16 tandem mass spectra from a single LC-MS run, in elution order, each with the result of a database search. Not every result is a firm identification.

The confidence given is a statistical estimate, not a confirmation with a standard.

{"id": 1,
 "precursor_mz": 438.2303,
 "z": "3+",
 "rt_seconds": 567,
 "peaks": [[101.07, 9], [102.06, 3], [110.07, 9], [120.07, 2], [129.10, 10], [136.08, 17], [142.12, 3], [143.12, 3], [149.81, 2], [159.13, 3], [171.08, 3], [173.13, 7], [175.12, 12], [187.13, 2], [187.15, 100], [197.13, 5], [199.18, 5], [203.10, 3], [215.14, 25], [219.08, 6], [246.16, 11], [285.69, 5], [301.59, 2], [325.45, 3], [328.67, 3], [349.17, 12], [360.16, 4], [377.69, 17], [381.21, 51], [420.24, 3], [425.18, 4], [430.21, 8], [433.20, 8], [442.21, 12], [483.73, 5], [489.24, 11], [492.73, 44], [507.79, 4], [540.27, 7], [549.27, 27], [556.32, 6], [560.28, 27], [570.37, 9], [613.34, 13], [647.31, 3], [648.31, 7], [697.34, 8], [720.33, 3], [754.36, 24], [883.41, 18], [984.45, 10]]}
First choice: TLITEGHANEAR selected as M+1 (99%)
Matched intensity: 67%
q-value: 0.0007
From protein: Glycosyltransferase family 1 protein (C3Y92_12110, A0A4V0YQY5)
Order not shown by the fragments: T1-L2, N9-E10
Explained peaks: 175.12: y1, 246.16: y2, 489.24: y4, 560.28: y5, 697.34: y6, 349.17: y6++, 754.36: y7, 377.69: y7++, 883.41: y8, 442.21: y8++, 984.45: y9, 492.73: y9++, 549.27: y10++, 215.14: b2, 433.20: y8-H2O++, 483.73: y9-H2O++, 540.27: y10-H2O++, 197.13: b2-H2O, 187.15: a2, 425.18: internal TEGH, 102.06: imm E, 110.07: imm H

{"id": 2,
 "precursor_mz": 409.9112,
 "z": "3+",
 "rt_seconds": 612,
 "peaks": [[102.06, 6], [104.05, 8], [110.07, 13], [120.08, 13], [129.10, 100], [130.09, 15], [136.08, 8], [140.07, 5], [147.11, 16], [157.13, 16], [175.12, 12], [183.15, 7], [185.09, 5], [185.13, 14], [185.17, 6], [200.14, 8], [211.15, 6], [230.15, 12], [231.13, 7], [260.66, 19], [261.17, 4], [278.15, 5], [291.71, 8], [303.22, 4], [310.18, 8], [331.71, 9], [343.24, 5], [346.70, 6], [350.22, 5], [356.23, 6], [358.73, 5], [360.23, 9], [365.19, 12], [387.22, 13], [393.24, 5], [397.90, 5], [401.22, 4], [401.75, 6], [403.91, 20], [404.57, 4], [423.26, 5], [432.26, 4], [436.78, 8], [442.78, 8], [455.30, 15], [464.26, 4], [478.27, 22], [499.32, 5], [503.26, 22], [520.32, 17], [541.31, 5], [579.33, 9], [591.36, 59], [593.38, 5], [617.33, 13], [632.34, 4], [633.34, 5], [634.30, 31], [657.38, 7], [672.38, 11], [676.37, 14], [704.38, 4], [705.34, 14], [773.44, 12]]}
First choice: ETLVKHPLYK (99%)
Matched intensity: 35%
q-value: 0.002
From protein: Small ribosomal subunit protein uS17 (rpsQ, A0A4P6HP26)
Order not shown by the fragments: E1-T2
Explained peaks: 147.11: y1, 310.18: y2, 423.26: y3, 520.32: y4, 260.66: y4++, 657.38: y5, 393.24: y6++, 442.78: y7++, 499.32: y8++, 541.31: b9++, 129.10: y1-H2O, 130.09: y1-NH3, 102.06: a1, 403.91: prec-H2O+++, 110.07: imm H, 136.08: imm Y

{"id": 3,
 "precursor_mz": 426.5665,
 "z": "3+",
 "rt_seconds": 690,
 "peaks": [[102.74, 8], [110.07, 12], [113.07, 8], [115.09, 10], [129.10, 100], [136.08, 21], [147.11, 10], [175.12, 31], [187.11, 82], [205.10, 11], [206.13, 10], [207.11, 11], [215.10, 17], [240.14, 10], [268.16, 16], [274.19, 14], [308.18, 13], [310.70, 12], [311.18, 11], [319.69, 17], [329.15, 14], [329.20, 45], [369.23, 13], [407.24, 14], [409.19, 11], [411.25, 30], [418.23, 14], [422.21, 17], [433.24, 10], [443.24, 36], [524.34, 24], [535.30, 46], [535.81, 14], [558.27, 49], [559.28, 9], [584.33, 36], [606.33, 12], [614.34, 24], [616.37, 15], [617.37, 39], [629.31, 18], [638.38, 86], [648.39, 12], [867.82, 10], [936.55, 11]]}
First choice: IGHVQIADNPGR selected as M+1 (99%)
Matched intensity: 30%
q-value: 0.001
From protein: Hydroxypyruvate isomerase (hyi, A0A4P6HYV1)
Order not shown by the fragments: I1-H3, P10-G11
Explained peaks: 175.12: y1, 329.20: y3, 443.24: y4, 558.27: y5, 629.31: y6, 308.18: b3, 407.24: b4, 535.30: b5, 268.16: b5++, 648.39: b6, 422.21: internal GHVQ, 110.07: imm H

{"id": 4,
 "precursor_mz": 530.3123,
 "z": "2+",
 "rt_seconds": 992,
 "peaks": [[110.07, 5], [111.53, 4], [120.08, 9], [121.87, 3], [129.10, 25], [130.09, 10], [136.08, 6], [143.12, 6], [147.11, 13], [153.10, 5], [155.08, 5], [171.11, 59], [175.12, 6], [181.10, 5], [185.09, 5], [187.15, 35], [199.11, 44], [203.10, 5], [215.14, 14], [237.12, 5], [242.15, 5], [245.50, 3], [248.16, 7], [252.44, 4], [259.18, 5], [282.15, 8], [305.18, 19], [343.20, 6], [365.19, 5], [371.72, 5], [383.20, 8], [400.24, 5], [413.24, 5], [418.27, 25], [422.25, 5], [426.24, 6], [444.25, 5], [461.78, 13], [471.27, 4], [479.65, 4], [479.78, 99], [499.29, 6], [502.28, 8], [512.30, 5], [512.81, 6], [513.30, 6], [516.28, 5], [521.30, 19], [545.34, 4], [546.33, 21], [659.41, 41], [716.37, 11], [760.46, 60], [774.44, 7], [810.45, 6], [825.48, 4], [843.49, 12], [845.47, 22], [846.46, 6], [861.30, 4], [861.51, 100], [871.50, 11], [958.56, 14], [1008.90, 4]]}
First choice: TPTTLQIGTK (99%)
Matched intensity: 75%
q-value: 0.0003
From protein: Heterodisulfide reductase subunit E (C3Y92_17690, A0A4P6HNY6)
Order not shown by the fragments: none
Explained peaks: 147.11: y1, 248.16: y2, 305.18: y3, 418.27: y4, 546.33: y5, 659.41: y6, 760.46: y7, 861.51: y8, 958.56: y9, 479.78: y9++, 199.11: b2, 129.10: y1-H2O, 130.09: y1-NH3, 843.49: y8-H2O, 422.25: y8-H2O++, 471.27: y9-NH3++, 181.10: b2-H2O, 282.15: b3-H2O, 383.20: b4-H2O, 171.11: a2, 521.30: prec-H2O++, 185.09: internal TT-H2O, 187.15: internal TL-CO, 203.10: internal TT, 215.14: internal TL, 242.15: internal LQ, 343.20: internal TLQ, 413.24: internal PTTL, 444.25: internal TTLQ

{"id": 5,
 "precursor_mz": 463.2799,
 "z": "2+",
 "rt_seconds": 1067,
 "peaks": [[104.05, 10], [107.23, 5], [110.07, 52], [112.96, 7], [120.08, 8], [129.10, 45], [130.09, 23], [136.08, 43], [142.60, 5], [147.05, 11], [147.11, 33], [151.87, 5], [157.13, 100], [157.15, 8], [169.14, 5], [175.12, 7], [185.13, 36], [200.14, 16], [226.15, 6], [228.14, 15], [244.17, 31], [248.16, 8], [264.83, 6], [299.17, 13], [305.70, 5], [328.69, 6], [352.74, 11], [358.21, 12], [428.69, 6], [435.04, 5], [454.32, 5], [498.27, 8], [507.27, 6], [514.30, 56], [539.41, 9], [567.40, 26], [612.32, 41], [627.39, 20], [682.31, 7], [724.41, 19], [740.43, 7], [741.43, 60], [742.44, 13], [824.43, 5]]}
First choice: ALNLGVNPK (99%)
Matched intensity: 59%
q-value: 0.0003
From protein: Large ribosomal subunit protein uL1 (rplA, A0A4P6HIM8)
Order not shown by the fragments: A1-L2, G5-V6
Explained peaks: 147.11: y1, 244.17: y2, 358.21: y3, 514.30: y5, 627.39: y6, 741.43: y7, 185.13: b2, 299.17: b3, 129.10: y1-H2O, 130.09: y1-NH3, 226.15: y2-H2O, 724.41: y7-NH3, 157.13: a2, 200.14: internal LN-CO, 228.14: internal LN

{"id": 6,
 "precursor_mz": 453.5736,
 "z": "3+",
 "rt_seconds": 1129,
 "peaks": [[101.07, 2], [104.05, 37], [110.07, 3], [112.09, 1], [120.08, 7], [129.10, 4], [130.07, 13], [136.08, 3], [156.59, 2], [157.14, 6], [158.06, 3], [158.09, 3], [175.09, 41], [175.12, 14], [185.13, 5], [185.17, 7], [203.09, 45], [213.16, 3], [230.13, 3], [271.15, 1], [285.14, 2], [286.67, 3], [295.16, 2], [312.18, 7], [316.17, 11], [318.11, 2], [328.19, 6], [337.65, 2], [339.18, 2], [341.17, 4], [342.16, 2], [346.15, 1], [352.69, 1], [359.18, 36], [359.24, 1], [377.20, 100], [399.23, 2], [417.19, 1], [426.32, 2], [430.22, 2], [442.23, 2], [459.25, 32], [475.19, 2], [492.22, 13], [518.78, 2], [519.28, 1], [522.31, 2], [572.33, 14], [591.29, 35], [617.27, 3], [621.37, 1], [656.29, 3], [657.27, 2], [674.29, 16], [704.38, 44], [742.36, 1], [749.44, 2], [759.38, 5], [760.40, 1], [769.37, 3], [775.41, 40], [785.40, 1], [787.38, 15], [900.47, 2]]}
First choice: KGH(ox)YDGLIFHR (70%); alternatively other (30%)
Explained peaks: 175.12: y1, 312.18: y2, 156.59: y2++, 459.25: y3, 230.13: y3++, 572.33: y4, 286.67: y4++, 339.18: b3, 617.27: b5, 674.29: b6, 337.65: b6++, 787.38: b7, 158.09: y1-NH3, 295.16: y2-NH3, 442.23: y3-NH3, 657.27: b6-NH3, 769.37: b7-H2O, 759.38: a7, 399.23: internal DGLI, 110.07: imm H, 112.09: imm R-NH3, 120.08: imm F, 136.08: imm Y

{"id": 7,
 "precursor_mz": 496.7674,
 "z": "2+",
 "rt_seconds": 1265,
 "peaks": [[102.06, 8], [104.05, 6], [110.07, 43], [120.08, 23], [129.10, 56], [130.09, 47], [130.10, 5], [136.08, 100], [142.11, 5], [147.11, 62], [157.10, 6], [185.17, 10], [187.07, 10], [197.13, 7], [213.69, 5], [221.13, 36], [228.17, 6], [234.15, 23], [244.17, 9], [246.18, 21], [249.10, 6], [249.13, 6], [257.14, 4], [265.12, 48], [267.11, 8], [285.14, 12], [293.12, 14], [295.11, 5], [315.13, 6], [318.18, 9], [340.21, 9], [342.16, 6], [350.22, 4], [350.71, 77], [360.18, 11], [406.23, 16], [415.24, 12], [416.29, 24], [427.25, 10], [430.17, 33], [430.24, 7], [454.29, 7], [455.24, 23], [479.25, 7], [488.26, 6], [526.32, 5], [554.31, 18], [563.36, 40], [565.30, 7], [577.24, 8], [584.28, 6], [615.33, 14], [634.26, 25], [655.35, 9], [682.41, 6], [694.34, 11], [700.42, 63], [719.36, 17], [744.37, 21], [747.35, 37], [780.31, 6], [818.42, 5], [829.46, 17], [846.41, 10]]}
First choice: YEHFGIVK (99%)
Matched intensity: 73%
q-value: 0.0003
From protein: Glyceraldehyde-3-phosphate dehydrogenase (gap, A0A4P6HN12)
Order not shown by the fragments: none
Explained peaks: 147.11: y1, 246.18: y2, 416.29: y4, 563.36: y5, 700.42: y6, 350.71: y6++, 829.46: y7, 415.24: y7++, 293.12: b2, 430.17: b3, 577.24: b4, 634.26: b5, 747.35: b6, 846.41: b7, 129.10: y1-H2O, 130.09: y1-NH3, 228.17: y2-H2O, 406.23: y7-H2O++, 265.12: a2, 488.26: prec-NH3++, 249.10: internal EH-H2O, 257.14: internal HF-CO, 267.11: internal EH, 285.14: internal HF, 318.18: internal FGI, 342.16: internal HFG, 455.24: internal HFGI, 102.06: imm E, 110.07: imm H, 120.08: imm F, 136.08: imm Y

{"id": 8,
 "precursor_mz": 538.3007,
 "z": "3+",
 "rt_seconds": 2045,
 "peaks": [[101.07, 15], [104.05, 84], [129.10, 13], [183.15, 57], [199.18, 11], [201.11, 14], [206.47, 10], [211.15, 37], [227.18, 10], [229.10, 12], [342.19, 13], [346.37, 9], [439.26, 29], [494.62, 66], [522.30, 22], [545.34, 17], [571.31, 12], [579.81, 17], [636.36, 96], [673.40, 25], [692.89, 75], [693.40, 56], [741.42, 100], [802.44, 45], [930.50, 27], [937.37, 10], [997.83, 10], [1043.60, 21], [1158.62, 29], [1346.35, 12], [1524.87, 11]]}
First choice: MPLLDLQEQLREK (99%)
Matched intensity: 88%
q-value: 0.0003
From protein: Polyribonucleotide nucleotidyltransferase (pnp, A0A4V0YQN0)
Order not shown by the fragments: L10-K13
Explained peaks: 545.34: y4, 673.40: y5, 802.44: y6, 930.50: y7, 1043.60: y8, 522.30: y8++, 1158.62: y9, 579.81: y9++, 636.36: y10++, 692.89: y11++, 741.42: y12++, 494.62: y12+++, 229.10: b2, 342.19: b3, 129.10: y1-H2O, 571.31: y9-NH3++, 201.11: a2, 183.15: internal PL-CO, 199.18: internal LL-CO, 211.15: internal PL, 227.18: internal LL, 439.26: internal PLLD, 101.07: imm Q, 104.05: imm M

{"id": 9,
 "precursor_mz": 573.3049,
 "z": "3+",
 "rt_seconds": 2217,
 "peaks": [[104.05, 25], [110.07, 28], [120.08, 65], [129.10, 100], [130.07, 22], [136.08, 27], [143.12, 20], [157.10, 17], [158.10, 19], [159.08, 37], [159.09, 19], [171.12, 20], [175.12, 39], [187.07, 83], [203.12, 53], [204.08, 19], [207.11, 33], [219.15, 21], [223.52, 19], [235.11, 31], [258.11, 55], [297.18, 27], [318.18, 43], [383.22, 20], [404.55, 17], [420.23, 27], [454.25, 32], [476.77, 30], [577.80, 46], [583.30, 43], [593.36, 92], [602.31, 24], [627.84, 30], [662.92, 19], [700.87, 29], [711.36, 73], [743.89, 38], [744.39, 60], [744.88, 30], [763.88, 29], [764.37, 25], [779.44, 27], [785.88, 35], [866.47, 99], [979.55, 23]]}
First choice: DAAFVAYISWPHAIR selected as M+1 (99%)
Matched intensity: 40%
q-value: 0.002
From protein: Nitrate reductase (C3Y92_01875, A0A4P6HHU4)
Order not shown by the fragments: D1-A2, F4-Y7, P11-I14
Explained peaks: 175.12: y1, 593.36: y5, 297.18: y5++, 779.44: y6, 866.47: y7, 979.55: y8, 187.07: b2, 258.11: b3, 159.08: a2, 318.18: internal AFV, 110.07: imm H, 120.08: imm F, 136.08: imm Y, 159.09: imm W

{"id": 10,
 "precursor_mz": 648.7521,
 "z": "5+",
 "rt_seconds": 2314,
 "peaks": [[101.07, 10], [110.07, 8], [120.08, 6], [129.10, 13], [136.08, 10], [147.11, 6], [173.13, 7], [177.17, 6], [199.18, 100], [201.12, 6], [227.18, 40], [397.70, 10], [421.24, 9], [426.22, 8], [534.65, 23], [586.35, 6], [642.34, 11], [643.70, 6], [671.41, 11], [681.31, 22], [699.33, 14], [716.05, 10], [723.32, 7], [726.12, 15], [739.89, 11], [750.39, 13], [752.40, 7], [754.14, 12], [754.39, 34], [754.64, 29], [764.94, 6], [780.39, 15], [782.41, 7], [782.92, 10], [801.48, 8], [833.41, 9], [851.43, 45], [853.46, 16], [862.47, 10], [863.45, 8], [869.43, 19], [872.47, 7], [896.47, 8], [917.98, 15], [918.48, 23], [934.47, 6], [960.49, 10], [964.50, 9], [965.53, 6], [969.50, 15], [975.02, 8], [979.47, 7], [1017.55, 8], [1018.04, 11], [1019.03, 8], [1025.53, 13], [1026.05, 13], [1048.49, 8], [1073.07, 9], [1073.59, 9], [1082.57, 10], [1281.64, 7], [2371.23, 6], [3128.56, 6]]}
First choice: no reliable match

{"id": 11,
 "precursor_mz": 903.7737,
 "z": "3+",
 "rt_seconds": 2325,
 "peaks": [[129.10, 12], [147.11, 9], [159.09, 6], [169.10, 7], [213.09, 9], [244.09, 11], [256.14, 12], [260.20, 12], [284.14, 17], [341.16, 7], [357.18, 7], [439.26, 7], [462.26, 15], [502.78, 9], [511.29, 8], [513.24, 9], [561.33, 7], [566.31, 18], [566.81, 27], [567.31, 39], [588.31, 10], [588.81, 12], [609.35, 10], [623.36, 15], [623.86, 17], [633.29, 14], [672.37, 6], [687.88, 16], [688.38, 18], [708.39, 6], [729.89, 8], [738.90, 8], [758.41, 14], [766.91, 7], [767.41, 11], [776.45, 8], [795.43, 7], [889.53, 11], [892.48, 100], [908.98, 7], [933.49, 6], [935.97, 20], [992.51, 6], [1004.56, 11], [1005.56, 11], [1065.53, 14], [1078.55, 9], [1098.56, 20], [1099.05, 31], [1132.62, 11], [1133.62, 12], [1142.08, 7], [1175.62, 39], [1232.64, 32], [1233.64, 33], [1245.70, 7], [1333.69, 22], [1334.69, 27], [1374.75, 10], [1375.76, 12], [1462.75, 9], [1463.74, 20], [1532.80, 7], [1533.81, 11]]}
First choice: AADPASPDLPFYDAVLTYEGEKNPK selected as M+1 (90%)
Matched intensity: 13%
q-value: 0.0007
From protein: Pilus assembly protein PilF (C3Y92_10110, A0A4P6HQ97)
Order not shown by the fragments: A1-A5, P7-D8, P10-Y12, D13-L16, T17-E19, G20-P24
Explained peaks: 147.11: y1, 672.37: y6, 1065.53: y9, 1463.74: y13, 935.97: y16++, 992.51: y17++, 1098.56: y19++, 1142.08: y20++, 513.24: b6, 129.10: y1-H2O

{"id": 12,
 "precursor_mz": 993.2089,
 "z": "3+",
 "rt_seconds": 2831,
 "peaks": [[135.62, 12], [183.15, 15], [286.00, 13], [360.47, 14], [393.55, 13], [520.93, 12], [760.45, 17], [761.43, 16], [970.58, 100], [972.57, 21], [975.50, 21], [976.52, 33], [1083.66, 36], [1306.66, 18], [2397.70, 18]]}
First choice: YLQTIREMAAESQASTILPIPLDFIR selected as M+1 (60%); alternatively other (40%)
Explained peaks: 760.45: y6, 970.58: y8, 1083.66: y9, 1306.66: b11

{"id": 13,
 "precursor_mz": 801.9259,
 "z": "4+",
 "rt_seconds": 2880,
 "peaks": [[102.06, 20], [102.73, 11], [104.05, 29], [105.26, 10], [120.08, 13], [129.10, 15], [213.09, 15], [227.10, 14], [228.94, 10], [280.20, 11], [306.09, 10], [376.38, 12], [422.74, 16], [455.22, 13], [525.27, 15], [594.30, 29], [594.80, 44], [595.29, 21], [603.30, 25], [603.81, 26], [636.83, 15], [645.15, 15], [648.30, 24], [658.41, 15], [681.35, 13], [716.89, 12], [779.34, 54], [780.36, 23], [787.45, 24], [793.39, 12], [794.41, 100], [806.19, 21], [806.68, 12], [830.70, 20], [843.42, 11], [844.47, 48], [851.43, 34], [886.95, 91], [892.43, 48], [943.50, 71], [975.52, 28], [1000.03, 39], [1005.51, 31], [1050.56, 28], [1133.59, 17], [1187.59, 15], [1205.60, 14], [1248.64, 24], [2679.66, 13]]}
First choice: QRLFIEGMETLLANPELDKLIMSDEAAR selected as M+1 (98%)
Matched intensity: 76%
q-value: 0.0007
From protein: Protein HflK (hflK, A0A4P6HPJ5)
Order not shown by the fragments: Q1-I5, P15-E16, S23-R28
Explained peaks: 648.30: y6, 779.34: y7, 892.43: y8, 1005.51: y9, 1133.59: y10, 1248.64: y11, 681.35: y12++, 794.41: y14++, 851.43: y15++, 886.95: y16++, 943.50: y17++, 1000.03: y18++, 1050.56: y19++, 658.41: b5, 787.45: b6, 844.47: b7, 422.74: b7++, 975.52: b8, 1205.60: b10, 603.30: b10++, 1187.59: b10-H2O, 594.30: b10-H2O++, 594.80: b10-NH3++, 227.10: internal PE, 102.06: imm E, 104.05: imm M, 120.08: imm F, 603.81: b10++ M+1

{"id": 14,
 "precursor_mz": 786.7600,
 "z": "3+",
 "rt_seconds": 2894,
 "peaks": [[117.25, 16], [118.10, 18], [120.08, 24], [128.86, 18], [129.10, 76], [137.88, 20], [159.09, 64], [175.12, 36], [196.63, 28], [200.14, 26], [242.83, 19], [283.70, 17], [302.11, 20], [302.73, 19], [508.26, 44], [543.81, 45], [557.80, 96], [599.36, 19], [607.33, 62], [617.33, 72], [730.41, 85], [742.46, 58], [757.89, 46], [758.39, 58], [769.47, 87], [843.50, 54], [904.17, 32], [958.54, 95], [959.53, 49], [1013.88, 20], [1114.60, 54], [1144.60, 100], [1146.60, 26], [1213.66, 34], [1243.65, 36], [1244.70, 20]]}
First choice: KMVEREELVVWDILEDVVR selected as M+1 (90%)
Matched intensity: 60%
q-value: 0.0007
From protein: DNA-directed RNA polymerase subunit beta' (rpoC, A0A4P6HIE3)
Order not shown by the fragments: K1-L8, E15-V18
Explained peaks: 175.12: y1, 617.33: y5, 730.41: y6, 843.50: y7, 958.54: y8, 1144.60: y9, 1243.65: y10, 508.26: b8++, 1114.60: b9, 557.80: b9++, 1213.66: b10, 607.33: b10++, 757.89: b12++, 302.11: internal WD, 159.09: imm W, 758.39: b12++ M+1

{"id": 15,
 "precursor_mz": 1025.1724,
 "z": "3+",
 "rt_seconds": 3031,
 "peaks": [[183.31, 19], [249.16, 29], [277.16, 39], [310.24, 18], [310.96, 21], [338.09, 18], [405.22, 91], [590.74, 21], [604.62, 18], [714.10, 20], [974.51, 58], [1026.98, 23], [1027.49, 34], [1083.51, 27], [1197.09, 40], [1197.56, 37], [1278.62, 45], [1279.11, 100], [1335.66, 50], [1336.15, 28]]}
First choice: LYQIYNLNPNWILDGEMPQFLGEQR with a sodium ion in place of a proton (+21.982 Da) (unlocalised) (40%); alternatively other (60%)
Explained peaks: 974.51: y8, 1083.51: y18++, 1197.09: y20++, 1278.62: y21++, 277.16: b2, 405.22: b3, 249.16: a2, 1279.11: y21++ M+1

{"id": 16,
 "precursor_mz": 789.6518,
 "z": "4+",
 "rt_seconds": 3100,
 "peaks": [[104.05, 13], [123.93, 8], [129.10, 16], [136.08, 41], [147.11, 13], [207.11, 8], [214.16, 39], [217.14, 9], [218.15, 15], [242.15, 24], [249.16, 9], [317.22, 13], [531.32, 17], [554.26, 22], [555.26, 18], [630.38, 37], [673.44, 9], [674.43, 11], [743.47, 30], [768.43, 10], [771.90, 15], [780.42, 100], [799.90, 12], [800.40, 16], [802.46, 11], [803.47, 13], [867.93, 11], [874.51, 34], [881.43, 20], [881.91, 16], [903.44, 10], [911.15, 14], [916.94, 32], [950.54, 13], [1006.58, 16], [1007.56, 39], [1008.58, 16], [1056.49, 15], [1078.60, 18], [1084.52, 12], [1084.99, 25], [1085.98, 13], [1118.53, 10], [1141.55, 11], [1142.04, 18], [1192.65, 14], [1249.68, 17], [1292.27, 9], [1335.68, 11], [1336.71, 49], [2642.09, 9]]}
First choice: AYEDRFKTPASAFGGYAYDGLMLVAEAIK selected as M+1 (90%)
Matched intensity: 30%
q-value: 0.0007
From protein: ABC transporter substrate-binding protein (C3Y92_04315, A0A4P6HIW7)
Order not shown by the fragments: A1-G15, Y18-G20, A25-I28
Explained peaks: 147.11: y1, 531.32: y5, 630.38: y6, 743.47: y7, 874.51: y8, 799.90: b15++, 881.43: b16++, 916.94: b17++, 1084.52: b20++, 129.10: y1-H2O, 207.11: a2, 104.05: imm M, 136.08: imm Y, 800.40: b15++ M+1

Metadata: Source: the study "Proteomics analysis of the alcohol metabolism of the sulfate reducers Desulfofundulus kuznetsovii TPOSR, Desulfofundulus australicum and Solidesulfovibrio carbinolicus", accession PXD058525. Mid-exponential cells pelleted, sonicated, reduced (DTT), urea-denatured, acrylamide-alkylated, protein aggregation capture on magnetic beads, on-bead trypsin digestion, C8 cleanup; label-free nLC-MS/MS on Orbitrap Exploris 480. Sample details: material: cells; genotype: wild type; treatment: electron donor: ethanol; dose: 20 mM; medium: sulfate basal medium with cobalt and vitamin B12; time: mid-exponential phase. The enzyme used for digestion was trypsin. Precursors were fragmented using HCD; instrument: Orbitrap Exploris 480.